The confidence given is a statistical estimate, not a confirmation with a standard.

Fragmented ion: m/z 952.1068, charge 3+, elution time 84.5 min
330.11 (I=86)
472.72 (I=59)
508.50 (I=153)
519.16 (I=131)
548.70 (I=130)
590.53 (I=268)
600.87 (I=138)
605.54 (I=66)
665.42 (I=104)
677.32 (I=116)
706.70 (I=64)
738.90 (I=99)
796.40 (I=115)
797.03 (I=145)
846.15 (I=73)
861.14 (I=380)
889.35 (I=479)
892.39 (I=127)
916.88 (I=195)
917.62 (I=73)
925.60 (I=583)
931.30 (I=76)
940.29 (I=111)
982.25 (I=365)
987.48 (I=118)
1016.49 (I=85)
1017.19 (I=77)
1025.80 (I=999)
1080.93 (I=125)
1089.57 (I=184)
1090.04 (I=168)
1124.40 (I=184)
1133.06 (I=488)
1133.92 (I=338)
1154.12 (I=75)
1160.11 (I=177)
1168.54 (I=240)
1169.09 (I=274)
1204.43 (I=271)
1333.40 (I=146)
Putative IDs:
  (+42.01)-M(+15.99)EEAASQSLEEDFEGQATHTGPK(+304.21) (99%)
Mods: acetylation on the N-terminus, oxidation on M1 and a TMTpro tag on K23
Molecular formula: C113[13C]7H185N29[15N]2O47S
Theoretical neutral mass: 2853.2935 Da
Bond coverage: 17 of 22
Source protein: Phosducin (Pdc, Q9QW08)
Measured neutral mass: 2853.299 Da
Residues the ladder does not order: E14-Q16, A17-H19, P22-K23
Assigned peaks: y16 2+ at 1025.80; y14 2+ at 925.60; y18 2+ at 1133.06; y22 3+ at 889.35; y13 2+ at 861.14; y15 2+ at 982.25; y20 2+ at 1204.43; b5 at 590.53; y19 2+ at 1168.54; y18-H2O 2+ at 1124.40; y17 2+ at 1089.57; y7 2+ at 508.50; y22 2+ at 1333.40; b4 at 519.16; y2 at 548.70; b8 at 892.39; b9-H2O at 987.48; b6 at 677.32; y12 2+ at 796.40; y10 2+ at 665.42; y11 2+ at 738.90; b21 2+ at 1154.12; y21 3+ at 846.15; y3 at 605.54; y4 at 706.70

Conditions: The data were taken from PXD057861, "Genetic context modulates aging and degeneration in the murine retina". The sample analysed here came from Mus musculus. Conditions of this sample: material: retina; mixed conditions: nine mouse strains at 4, 12 and 18 months, both sexes, plus pooled carrier channel. The proteins were cleaved with trypsin. MS instrument: Orbitrap Eclipse | fragmentation: CID. Fragment masses are of low resolution, good to about 0.5 m/z.